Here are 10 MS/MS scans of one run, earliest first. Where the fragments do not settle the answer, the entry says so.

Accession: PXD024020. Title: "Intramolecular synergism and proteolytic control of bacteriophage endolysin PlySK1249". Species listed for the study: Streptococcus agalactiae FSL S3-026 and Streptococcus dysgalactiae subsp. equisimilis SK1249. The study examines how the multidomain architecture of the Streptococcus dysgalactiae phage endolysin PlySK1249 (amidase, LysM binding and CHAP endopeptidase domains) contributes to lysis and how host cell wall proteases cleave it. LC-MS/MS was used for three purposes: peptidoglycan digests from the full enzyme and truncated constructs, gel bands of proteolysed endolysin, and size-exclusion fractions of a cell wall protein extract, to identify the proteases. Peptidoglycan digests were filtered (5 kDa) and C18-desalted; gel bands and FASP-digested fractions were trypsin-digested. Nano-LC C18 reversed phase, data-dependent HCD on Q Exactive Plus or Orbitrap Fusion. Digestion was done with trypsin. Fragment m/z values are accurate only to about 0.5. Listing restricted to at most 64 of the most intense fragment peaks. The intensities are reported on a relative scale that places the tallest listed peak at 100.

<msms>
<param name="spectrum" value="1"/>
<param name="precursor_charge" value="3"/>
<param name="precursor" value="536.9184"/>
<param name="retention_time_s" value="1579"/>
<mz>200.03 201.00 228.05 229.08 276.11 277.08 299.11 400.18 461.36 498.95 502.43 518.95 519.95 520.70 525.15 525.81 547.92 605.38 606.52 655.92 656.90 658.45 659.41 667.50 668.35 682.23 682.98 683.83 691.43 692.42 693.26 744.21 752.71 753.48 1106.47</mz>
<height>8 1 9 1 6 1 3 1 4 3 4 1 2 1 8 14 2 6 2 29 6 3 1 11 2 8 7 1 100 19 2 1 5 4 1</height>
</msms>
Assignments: no assignments
Peptide: no confident match

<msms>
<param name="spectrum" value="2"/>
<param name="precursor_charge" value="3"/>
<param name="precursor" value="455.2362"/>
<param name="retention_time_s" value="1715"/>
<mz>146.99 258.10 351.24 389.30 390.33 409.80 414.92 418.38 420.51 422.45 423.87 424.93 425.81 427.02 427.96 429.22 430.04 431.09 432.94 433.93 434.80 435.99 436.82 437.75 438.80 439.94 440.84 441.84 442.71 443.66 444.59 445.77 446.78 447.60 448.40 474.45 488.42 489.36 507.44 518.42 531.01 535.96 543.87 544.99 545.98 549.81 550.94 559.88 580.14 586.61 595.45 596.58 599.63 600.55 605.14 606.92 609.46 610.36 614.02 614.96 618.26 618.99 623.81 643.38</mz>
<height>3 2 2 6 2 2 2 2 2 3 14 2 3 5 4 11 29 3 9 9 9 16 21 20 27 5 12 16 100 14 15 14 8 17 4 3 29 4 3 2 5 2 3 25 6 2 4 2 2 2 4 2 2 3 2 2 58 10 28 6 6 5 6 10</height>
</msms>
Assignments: 146.99 y1, 389.30 y3, 507.44 y9^2+, 614.02 y11^2+, 423.87 b8^2+, 488.42 b9^2+, 544.99 b10^2+, 609.46 b11^2+, 258.10 y2-H2O, 390.33 y3 iso1
Peptide: HGRPPTAEELEK
Est. probability: 0.40

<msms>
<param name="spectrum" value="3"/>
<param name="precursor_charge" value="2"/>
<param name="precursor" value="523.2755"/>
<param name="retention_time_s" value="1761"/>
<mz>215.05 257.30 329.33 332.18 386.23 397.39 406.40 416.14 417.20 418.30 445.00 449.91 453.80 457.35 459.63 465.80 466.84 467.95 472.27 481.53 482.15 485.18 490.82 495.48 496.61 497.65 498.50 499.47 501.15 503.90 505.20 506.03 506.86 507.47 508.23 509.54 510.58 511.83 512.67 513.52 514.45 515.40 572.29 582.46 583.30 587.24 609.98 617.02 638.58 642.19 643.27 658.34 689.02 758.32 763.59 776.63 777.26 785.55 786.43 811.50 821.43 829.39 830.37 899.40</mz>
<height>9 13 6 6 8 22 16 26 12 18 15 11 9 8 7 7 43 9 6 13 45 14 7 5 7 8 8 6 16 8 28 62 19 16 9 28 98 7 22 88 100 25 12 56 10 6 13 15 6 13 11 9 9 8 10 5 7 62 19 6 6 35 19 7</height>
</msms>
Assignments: 332.18 y3, 829.39 y7, 899.40 b8, 445.00 b4 or y4, 514.45 prec-H2O^2+, 830.37 y7 iso1
Peptide: SENNRIANK
Est. probability: 0.35

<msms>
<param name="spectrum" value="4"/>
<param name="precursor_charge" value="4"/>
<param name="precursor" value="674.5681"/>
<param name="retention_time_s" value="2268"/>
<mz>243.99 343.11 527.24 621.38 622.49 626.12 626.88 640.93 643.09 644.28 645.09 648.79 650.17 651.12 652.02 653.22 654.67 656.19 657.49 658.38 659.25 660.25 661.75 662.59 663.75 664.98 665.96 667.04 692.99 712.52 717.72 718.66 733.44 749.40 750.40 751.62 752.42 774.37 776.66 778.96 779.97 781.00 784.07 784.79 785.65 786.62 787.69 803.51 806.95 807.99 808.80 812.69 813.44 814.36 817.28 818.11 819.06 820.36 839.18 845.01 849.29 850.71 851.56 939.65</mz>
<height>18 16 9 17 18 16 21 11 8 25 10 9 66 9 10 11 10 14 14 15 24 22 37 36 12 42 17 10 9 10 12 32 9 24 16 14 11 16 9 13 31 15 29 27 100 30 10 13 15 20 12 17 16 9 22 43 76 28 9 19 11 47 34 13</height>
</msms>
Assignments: no assignments
Peptide: no peptide assigned

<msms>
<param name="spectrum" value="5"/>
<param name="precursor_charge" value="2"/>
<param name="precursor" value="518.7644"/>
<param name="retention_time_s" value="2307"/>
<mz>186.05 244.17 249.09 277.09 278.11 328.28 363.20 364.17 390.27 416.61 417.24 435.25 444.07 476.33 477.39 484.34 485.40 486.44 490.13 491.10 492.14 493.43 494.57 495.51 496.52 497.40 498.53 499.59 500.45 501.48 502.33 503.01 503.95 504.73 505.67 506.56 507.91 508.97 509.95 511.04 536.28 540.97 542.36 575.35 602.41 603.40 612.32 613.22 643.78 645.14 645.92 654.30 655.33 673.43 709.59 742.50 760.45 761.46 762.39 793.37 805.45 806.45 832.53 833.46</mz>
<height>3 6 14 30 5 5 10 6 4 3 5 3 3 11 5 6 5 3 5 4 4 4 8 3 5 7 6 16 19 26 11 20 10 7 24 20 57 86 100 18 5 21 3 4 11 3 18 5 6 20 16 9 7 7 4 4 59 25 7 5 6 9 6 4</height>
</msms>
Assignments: no assignments
Peptide: no reliable match

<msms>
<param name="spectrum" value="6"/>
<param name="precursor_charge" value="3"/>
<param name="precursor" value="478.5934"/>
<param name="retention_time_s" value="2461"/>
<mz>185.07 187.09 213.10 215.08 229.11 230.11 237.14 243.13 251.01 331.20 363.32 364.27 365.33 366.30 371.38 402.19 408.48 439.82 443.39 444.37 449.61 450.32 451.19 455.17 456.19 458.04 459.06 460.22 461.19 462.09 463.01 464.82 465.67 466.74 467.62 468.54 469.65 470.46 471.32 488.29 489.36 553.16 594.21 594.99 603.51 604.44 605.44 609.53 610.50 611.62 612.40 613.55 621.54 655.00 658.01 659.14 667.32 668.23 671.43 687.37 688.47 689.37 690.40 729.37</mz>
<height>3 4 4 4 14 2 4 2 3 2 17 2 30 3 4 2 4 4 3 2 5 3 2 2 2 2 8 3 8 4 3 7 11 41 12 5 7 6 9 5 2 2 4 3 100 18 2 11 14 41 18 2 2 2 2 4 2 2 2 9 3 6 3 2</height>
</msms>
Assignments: no assignments
Peptide: unidentified

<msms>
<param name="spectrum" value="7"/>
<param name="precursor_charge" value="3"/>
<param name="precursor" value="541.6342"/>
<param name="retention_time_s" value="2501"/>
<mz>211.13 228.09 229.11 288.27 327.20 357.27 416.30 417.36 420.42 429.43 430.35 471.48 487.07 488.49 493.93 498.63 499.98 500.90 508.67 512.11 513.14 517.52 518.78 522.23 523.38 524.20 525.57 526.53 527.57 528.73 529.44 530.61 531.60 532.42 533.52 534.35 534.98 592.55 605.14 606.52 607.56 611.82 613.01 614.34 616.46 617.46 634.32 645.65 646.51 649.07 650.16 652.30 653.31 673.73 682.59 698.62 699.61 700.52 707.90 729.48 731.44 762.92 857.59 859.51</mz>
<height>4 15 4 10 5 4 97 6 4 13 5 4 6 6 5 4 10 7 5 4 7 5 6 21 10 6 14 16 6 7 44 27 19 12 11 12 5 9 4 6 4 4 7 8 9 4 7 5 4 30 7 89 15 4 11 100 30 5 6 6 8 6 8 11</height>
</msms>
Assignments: 592.55 y11^2+, 649.07 y12^2+, 698.62 y13^2+, 228.09 b2, 327.20 b3, 682.59 b13^2+, 211.13 b2-NH3
Peptide: VQVLLASHQGNTDLK
Est. probability: 0.55

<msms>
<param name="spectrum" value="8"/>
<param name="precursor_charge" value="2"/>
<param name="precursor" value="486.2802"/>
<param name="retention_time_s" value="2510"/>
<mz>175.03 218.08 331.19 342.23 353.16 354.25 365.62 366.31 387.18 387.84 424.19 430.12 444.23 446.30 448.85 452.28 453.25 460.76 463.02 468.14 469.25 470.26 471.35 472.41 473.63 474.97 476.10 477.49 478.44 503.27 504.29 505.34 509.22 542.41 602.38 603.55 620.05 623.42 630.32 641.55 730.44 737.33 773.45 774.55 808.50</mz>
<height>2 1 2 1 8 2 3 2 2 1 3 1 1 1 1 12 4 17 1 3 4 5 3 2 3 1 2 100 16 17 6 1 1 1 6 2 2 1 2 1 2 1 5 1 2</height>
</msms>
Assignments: 331.19 y3, 503.27 y5, 602.38 y6, 730.44 y7, 365.62 y7^2+, 469.25 b4, 353.16 b3-NH3, 452.28 b4-NH3, 477.49 prec-H2O^2+, 354.25 b3-NH3 iso1, 453.25 b4-NH3 iso1, 504.29 y5 iso1, 603.55 y6 iso1
Peptide: QLQVGDIAK
Est. probability: 0.98
Formula: C42H74N12O14
Error: +1.1 ppm

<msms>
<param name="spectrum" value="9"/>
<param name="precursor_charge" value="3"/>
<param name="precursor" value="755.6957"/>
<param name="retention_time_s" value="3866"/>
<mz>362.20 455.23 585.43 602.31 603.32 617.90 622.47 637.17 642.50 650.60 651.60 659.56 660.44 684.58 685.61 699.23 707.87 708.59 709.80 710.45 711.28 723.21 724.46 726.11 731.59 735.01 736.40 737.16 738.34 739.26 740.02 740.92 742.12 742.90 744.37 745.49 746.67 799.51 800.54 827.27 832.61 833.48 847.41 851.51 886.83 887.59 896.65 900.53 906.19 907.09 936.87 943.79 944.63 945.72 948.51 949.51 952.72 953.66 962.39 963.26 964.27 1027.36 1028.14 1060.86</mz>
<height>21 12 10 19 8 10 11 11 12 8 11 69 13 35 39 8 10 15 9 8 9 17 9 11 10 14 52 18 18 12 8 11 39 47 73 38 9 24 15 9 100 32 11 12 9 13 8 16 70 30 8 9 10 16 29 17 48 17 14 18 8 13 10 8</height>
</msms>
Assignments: no assignments
Peptide: unknown

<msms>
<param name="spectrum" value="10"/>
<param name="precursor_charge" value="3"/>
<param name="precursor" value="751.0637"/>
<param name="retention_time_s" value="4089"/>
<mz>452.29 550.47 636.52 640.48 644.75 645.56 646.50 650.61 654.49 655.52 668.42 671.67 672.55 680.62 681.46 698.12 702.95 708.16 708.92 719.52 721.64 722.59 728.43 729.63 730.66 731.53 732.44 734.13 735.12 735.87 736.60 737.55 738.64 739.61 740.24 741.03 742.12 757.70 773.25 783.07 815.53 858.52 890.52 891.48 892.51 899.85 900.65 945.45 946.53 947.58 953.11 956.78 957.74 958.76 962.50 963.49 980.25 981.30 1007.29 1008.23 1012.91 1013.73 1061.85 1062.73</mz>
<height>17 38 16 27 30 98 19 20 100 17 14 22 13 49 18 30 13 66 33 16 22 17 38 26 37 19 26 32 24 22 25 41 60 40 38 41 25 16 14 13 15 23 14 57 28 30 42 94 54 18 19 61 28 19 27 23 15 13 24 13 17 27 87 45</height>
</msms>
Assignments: no assignments
Peptide: unidentified